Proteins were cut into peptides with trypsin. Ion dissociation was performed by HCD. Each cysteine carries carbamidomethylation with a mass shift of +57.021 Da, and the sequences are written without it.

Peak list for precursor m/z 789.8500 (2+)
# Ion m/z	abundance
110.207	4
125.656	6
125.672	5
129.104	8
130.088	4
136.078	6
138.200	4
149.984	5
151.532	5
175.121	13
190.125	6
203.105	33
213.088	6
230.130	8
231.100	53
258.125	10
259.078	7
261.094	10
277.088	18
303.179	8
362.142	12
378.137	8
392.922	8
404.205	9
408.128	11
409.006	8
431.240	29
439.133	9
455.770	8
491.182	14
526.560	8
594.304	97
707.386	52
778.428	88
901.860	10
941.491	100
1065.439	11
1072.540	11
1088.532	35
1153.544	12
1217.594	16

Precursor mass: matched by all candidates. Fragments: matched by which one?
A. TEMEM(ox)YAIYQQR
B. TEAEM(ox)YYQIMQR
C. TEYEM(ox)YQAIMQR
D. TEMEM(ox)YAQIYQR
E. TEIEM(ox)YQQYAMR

A, TEMEM(ox)YAIYQQR.

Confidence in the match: 90%
Interpreted peaks: y7 at 941.491 | y4 at 594.304 | y6 at 778.428 | b2 at 231.100 | y5 at 707.386 | y8 at 1088.532 | a2 at 203.105 | y3 at 431.240 | EM(ox) internal at 277.088 | b4 at 491.182 | y1 at 175.121 | b3 at 362.142 | MEM(ox) internal at 408.128 | EM internal at 261.094 | y2 at 303.179 | EM(ox)-H2O internal at 259.078 | b2-H2O at 213.088 | imm(Y) at 136.078